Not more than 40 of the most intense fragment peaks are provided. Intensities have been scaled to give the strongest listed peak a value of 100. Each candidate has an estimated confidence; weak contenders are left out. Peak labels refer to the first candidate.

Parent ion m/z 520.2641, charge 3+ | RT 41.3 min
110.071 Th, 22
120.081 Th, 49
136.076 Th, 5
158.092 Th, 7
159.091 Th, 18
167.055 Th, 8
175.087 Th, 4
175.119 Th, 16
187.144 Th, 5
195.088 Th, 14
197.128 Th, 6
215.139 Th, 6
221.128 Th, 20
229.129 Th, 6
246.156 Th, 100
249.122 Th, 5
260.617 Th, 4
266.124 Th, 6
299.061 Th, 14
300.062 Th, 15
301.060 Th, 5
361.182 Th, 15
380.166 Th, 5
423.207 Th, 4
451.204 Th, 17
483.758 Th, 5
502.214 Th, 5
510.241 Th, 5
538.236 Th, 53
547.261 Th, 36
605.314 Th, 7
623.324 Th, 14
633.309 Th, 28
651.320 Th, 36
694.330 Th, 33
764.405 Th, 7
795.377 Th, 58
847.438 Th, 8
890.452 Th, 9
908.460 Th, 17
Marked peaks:
  175.12 y1 +R
  246.16 y2 +A
  361.18 y3 +D
  547.26 y4 +W
  694.33 y5 +F
  795.38 y6 +T
  908.46 y7 +L
  195.09 b2 +HG
  266.12 b3 +A
  380.17 b5 +GG
  451.20 b6 +A
  538.24 b7 +S
  651.32 b8 +I
  764.41 b9 +L
  158.09 y1-17
  229.13 y2-17
  890.45 y7-18
  260.62 b7-18^2
  633.31 b8-18
  847.44 b10-18
  423.21 a6
  510.24 a7
  623.32 a8
  187.14 internal LT-28
  197.13 internal LT-18
  215.14 internal LT
  221.13 internal TF-28
  249.12 internal TF
  110.07 imm H
  120.08 imm F
  159.09 imm W
Peptide candidates:
#1 HGAGGASILTFWDAR - confident
Mods: none
Mass error: +1.1 ppm
Matched intensity: 90%
Bonds covered: 12 of 14
Neutral mass: 1557.770 Da
Residues whose order the peaks leave open: H1-G2

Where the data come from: Species of origin: Homo sapiens. Sample details: material: urine; clinical group: healthy; extract: protein fraction (ultrafiltration retentate, digested); fraction: fraction 7-9; method: LC-MS/MS, Q Exactive. Fragmentation used: HCD.